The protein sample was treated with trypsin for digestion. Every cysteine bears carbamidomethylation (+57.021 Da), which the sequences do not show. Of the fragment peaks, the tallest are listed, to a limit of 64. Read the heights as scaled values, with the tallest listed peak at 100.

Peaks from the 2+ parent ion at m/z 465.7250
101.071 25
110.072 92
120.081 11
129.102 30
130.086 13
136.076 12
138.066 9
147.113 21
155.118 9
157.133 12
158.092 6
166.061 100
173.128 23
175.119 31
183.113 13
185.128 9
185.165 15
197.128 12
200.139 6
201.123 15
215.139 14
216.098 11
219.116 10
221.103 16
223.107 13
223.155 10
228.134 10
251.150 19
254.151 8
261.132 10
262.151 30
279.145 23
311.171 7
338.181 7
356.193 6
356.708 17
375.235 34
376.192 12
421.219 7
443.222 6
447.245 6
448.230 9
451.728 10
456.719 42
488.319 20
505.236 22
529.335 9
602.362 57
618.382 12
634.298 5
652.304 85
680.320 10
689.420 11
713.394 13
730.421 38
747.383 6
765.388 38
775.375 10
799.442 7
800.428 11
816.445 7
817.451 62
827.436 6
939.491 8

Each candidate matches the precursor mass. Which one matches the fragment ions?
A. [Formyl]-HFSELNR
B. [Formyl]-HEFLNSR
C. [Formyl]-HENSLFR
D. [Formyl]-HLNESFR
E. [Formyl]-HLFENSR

Best fit: E
The number of matched b and y ions is 3 for A, 5 for B, 3 for C, 5 for D and 8 for E.

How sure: strong, 90%
What each peak is:
mz,ion
110.072,Imm-H
120.081,Imm-F
138.066,a(1)
158.092,y(1)-NH3
166.061,b(1)
175.119,y(1)
251.150,a(2)
261.132,b(2)-H2O
262.151,y(2)
279.145,b(2)
376.192,y(3)
456.719,p-H2O²⁺
505.236,y(4)
634.298,y(5)-H2O
652.304,y(5)
747.383,y(6)-H2O
765.388,y(6)